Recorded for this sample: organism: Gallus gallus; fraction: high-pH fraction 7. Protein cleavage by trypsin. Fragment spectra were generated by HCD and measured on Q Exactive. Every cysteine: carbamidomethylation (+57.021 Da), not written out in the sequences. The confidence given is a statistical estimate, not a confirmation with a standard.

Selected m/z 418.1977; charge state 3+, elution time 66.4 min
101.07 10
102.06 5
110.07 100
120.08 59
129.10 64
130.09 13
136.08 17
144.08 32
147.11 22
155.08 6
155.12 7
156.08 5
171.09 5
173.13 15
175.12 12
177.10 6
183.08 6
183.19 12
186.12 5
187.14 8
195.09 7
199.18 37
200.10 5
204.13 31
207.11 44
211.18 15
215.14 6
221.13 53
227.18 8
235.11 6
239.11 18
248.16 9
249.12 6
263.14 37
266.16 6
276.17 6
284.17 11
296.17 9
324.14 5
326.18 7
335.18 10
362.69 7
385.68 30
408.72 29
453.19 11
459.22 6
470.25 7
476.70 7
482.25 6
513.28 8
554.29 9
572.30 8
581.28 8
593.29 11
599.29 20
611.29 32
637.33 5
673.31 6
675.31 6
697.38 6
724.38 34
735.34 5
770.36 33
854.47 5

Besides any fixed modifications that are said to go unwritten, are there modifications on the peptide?
No, none.

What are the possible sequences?
#1 TFSFPCHQTK (confidence 0.99)

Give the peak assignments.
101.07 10 imm. Q
102.06 5 ?
110.07 100 imm. H
120.08 59 imm. F
129.10 64 y(1)-H2O
130.09 13 y(1)-NH3
136.08 17 ?
144.08 32 ?
147.11 22 y(1)
155.08 6 ?
155.12 7 ?
156.08 5 ?
171.09 5 ?
173.13 15 ?
175.12 12 ?
177.10 6 ?
183.08 6 ?
183.19 12 ?
186.12 5 ?
187.14 8 ?
195.09 7 ?
199.18 37 ?
200.10 5 ?
204.13 31 ?
207.11 44 ?
211.18 15 ?
215.14 6 ?
221.13 53 a(2)
227.18 8 ?
235.11 6 ?
239.11 18 ?
248.16 9 y(2)
249.12 6 b(2)
263.14 37 ?
266.16 6 ?
276.17 6 ?
284.17 11 ?
296.17 9 ?
324.14 5 ?
326.18 7 ?
335.18 10 ?
362.69 7 ?
385.68 30 y(6)++
408.72 29 ?
453.19 11 ?
459.22 6 y(7)++
470.25 7 ?
476.70 7 ?
482.25 6 ?
513.28 8 y(4)
554.29 9 ?
572.30 8 ?
581.28 8 ?
593.29 11 ?
599.29 20 ?
611.29 32 ?
637.33 5 ?
673.31 6 y(5)
675.31 6 ?
697.38 6 ?
724.38 34 ?
735.34 5 ?
770.36 33 y(6)
854.47 5 ?

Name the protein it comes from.
Hexokinase-2 (HK2, P52789, Homo sapiens), residues 153 to 162; number of other genes with the same peptide: 3.

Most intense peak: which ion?
The peak at m/z 110.07 is the ion imm. H, which here means the immonium ion of histidine.

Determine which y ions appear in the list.
y1, y2, y4, y5, y6 and y7.

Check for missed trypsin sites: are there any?
No missed sites.